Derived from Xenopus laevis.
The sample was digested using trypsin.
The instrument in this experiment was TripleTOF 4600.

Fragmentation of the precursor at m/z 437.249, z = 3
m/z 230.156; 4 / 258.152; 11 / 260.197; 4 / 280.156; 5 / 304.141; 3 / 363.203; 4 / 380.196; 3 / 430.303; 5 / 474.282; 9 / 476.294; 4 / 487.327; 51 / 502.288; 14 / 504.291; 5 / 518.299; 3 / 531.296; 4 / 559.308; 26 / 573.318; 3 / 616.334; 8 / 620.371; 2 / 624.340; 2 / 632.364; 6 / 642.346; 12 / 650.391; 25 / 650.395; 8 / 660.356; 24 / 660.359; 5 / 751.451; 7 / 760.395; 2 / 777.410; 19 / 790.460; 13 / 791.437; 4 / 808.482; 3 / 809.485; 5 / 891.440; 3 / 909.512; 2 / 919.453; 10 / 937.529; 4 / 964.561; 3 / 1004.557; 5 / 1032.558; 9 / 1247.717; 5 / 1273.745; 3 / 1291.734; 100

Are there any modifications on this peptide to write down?
No, none.

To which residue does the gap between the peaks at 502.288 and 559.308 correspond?
The gap equals 57.020 and corresponds to glycine (G), which has a residue mass of 57.021.

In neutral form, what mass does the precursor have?
The calculation (m/z − 1.00728) × 3 returns 1308.725 Da.

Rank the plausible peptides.
RTPFGTYGGLLK (prob. 0.99)

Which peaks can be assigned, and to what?
260.197	y2+
430.303	y4+
487.327	y5+
650.391	y6+
751.451	y7+
258.152	b2+
502.288	b4+
559.308	b5+
280.156	b5++
660.356	b6+
790.460	y8-H2O+
791.437	y8-NH3+
937.529	y9-H2O+
642.346	b6-H2O+
919.453	b9-H2O+
573.318	b11-H2O++
474.282	a4+

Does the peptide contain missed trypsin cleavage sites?
1, located after R1.

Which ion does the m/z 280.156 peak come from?
m/z 280.156, ion b5++, the first 5 residues (RTPFG), charge 2+.

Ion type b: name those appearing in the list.
b2, b4, b5 and b6.

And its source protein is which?
3-ketoacyl-CoA thiolase, mitochondrial isoform X1 (acaa2.S, A0A8J1M5I0), residues 17 to 28 (not unique: other genes encoding it, 2).